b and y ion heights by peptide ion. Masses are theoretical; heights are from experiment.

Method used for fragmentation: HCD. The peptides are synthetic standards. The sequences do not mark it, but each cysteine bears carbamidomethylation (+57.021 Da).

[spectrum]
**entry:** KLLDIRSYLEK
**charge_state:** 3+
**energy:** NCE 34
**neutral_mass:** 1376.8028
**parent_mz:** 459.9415
#mass/charge | Intensity | ion
147.113 | 38 | y1
242.186 | 5 | b2
276.155 | 13 | y2
355.270 | 2 | b3
370.245 | 1 | b6 2+
389.239 | 4 | y3
398.222 | 1 | y6 2+
413.761 | 1 | b7 2+
454.764 | 100 | y7 2+
470.297 | 15 | b4
495.293 | 6 | b8 2+
512.277 | 7 | y8 2+
551.835 | 3 | b9 2+
568.819 | 32 | y9 2+
616.356 | 5 | b10 2+
625.361 | 42 | y10 2+
639.335 | 4 | y5
795.436 | 2 | y6
826.515 | 1 | b7
908.520 | 5 | y7
989.578 | 2 | b8
1023.547 | 11 | y8
1102.662 | 1 | b9
1136.631 | 3 | y9

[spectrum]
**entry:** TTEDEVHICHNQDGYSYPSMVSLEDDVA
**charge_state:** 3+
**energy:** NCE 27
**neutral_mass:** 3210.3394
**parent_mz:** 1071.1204
#mass/charge | Intensity | ion
189.123 | 9 | y2
748.336 | 7 | y7
790.326 | 26 | b13 2+
812.342 | 7 | b7
900.368 | 33 | b15 2+
943.884 | 49 | b16 2+
1025.416 | 100 | b17 2+
1065.477 | 8 | y10
1117.458 | 27 | b19 2+
1162.530 | 25 | y11
1182.978 | 48 | b20 2+
1232.513 | 91 | b21 2+
1276.029 | 18 | b22 2+
1332.571 | 18 | b23 2+
1512.119 | 31 | b26 2+

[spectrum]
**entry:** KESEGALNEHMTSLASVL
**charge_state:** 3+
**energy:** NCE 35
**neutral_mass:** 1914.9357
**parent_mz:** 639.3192
#mass/charge | Intensity | ion
132.102 | 100 | y1
231.170 | 27 | y2
258.145 | 10 | b2
474.219 | 10 | b4
548.257 | 38 | b10 2+
602.278 | 12 | b6
613.777 | 31 | b11 2+
664.301 | 41 | b12 2+
707.817 | 77 | b13 2+
715.362 | 13 | b7
764.359 | 36 | b14 2+
786.390 | 9 | y15 2+
799.878 | 36 | b15 2+
829.405 | 18 | b8
843.394 | 15 | b16 2+
958.448 | 14 | b9
1095.506 | 11 | b10